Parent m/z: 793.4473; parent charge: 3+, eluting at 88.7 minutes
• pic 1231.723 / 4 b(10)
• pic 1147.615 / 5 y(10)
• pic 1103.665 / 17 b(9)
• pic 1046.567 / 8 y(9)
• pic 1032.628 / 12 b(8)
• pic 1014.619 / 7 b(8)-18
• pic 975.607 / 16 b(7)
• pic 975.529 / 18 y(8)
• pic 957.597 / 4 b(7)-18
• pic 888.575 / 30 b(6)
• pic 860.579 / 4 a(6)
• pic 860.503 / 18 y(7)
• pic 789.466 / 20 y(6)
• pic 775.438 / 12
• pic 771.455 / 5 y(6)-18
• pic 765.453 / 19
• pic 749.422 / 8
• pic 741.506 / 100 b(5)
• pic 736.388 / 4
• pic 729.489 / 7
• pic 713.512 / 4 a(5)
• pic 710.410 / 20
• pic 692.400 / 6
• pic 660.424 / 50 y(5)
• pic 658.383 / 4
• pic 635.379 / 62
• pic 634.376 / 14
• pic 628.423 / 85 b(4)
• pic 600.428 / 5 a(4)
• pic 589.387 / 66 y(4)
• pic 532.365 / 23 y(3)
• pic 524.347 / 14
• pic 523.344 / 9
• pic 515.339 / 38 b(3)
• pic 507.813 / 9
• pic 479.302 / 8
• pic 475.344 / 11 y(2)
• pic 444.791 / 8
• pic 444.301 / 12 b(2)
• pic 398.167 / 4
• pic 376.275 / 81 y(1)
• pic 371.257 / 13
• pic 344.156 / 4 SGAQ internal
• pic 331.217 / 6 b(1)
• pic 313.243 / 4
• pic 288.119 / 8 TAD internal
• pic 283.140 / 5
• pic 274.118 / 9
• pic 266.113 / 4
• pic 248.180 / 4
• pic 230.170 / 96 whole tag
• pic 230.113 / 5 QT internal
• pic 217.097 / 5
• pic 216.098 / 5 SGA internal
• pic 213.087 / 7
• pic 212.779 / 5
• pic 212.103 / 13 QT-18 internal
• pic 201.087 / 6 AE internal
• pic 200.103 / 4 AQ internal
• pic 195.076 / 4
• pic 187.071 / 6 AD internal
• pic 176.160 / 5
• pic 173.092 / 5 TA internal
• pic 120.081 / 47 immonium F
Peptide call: (tmt)-TLALLFSGAQTADAEAGGVK(tmt)
Match confidence: 99%
Chemical formula: C100[13C]8H178N24[15N]2O33
Precursor mass error: -2.4 ppm
Share of listed intensity explained: 75%
Bond coverage: 19 of 19
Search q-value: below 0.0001

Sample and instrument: Biological source: Equus caballus. Experimental condition: strain: Warmblood; material: gluteus medius muscle; mixed groups: myofibrillar myopathy and control horses in one TMT10 set; extract: RIPA buffer protein extract, tryptic peptides. Protease used: trypsin. The data come from Q Exactive HF.